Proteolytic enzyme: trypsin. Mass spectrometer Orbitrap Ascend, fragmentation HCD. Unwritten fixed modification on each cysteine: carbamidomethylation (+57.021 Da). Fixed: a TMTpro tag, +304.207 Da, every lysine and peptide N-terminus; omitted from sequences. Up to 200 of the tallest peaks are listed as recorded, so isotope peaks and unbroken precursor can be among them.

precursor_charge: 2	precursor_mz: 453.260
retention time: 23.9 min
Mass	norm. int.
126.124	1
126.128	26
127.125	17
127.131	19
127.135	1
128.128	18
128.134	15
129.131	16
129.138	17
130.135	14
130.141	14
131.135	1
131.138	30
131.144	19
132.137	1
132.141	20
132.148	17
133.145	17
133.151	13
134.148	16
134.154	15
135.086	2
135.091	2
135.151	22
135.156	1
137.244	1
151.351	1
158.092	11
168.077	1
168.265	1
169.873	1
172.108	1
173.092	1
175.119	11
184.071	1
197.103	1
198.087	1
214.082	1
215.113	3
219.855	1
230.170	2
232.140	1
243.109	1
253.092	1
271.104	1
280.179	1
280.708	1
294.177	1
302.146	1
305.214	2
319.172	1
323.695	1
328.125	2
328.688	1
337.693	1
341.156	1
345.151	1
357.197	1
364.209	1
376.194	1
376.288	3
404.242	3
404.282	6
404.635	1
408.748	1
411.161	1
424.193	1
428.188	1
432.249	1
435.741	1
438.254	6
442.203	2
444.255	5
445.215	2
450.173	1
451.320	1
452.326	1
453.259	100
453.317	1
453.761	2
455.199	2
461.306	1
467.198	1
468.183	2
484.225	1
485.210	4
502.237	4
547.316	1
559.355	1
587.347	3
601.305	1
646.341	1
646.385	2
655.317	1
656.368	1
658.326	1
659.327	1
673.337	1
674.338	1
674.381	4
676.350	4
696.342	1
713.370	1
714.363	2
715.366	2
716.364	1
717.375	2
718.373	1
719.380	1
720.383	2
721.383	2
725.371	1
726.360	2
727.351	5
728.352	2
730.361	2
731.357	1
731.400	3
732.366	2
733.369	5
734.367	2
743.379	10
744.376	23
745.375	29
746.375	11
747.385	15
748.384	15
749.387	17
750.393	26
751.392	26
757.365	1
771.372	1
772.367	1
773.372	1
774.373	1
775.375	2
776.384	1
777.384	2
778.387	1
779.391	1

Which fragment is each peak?
- 175.12: y1
- 232.14: y2
- 319.17: y3
- 376.19: y4
- 445.22: y5
- 502.24: y6
- 404.28: b1
- 461.31: b2
- 587.35: b4
- 674.38: b5
- 731.40: b6
- 158.09: y1-NH3
- 215.11: y2-NH3
- 302.15: y3-NH3
- 428.19: y5-NH3
- 484.23: y6-H2O
- 485.21: y6-NH3
- 243.11: y6-NH3^2
- 656.37: b5-H2O
- 376.29: a1
- 559.36: a4
- 646.39: a5
- 444.26: precursor-H2O^2
- 453.26: precursor^2
- 184.07: int. GS(-18.01)G
- 214.08: int. S(-18.01)GS
- 271.10: int. GS(-18.01)GS
- 305.21: whole tag
- 126.12: reporter
- 126.13: reporter
- 127.13: reporter
- 127.13: reporter
- 127.14: reporter
- 128.13: reporter
- 128.13: reporter
- 129.13: reporter
- 129.14: reporter
- 130.14: reporter
- 130.14: reporter
- 131.14: reporter
- 131.14: reporter
- 131.14: reporter
- 132.14: reporter
- 132.14: reporter
- 132.15: reporter
- 133.15: reporter
- 133.15: reporter
- 134.15: reporter
- 134.15: reporter
- 135.15: reporter
- 135.16: reporter
- 453.76: precursor^2 iso1

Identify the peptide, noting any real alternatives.
VGS(-18.01)GSGR
Probability correct: 0.90
Other possibilities: -

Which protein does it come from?
Scaffold attachment factor B2 (SAFB2, Q14151), residues 401 to 407.

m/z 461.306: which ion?
m/z 461.306 is b2: the first 2 residues (VG), charge 1+.